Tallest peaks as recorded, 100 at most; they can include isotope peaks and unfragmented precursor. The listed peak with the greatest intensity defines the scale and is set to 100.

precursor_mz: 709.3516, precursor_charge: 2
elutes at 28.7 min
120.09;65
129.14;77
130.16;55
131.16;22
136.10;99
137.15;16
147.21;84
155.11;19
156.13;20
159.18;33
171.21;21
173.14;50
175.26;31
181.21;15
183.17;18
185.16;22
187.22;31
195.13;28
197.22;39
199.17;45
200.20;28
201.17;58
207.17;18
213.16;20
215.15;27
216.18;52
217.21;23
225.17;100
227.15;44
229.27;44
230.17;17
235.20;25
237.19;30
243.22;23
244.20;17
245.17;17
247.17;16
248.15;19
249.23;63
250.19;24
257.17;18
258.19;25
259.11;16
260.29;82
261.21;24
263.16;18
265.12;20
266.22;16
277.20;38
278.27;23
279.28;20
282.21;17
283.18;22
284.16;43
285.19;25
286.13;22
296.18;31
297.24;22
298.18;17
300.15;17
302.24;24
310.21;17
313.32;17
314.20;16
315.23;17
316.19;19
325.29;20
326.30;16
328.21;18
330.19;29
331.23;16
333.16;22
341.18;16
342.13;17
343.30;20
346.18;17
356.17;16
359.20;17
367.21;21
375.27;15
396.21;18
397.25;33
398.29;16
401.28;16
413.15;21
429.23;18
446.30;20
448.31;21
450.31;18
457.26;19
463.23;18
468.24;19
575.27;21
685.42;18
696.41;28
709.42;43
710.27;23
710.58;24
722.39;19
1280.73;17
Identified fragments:
y1 +K: 147.21
y2 +L: 260.29
y3 +D: 375.27
y4 +A: 446.30
y5 +E: 575.27
y6 +F: 722.39
y12: 1280.73
b2 +HS: 225.17
b3 +A: 296.18
b4 +A: 367.21
b5 +T: 468.24
b7 +LD: 696.41
y1-H2O: 129.14
y2-NH3: 243.22
b2-H2O: 207.17
b5-H2O: 450.31
a2: 197.22
immonium F: 120.09
Assignment: HSAATLDFEADLK
Est. probability: 99%
PTMs: none; Molecular formula: C62H96N16O22; Theoretical neutral mass: 1416.6885 Da; Precursor mass error: +0.1 ppm; Explained intensity: 25%; Bond coverage: 11 of 12; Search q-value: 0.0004; Protein match: Fatty acyl-CoA reductase (LOC725187, A0A7M6UQ04); Position in protein: 112-124; Residues the ladder does not order: L6-D7

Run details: The sample was sourced from Apis mellifera. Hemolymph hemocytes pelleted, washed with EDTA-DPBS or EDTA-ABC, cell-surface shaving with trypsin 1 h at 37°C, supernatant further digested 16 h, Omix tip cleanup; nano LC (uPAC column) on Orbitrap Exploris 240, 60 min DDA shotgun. Sample conditions: material: hemocytes; extract: cell-surface tryptic shaving peptides. Enzyme: trypsin. Spectra were recorded on Orbitrap Exploris 240 using HCD fragmentation. Expect fragment mass errors of up to 0.5 m/z.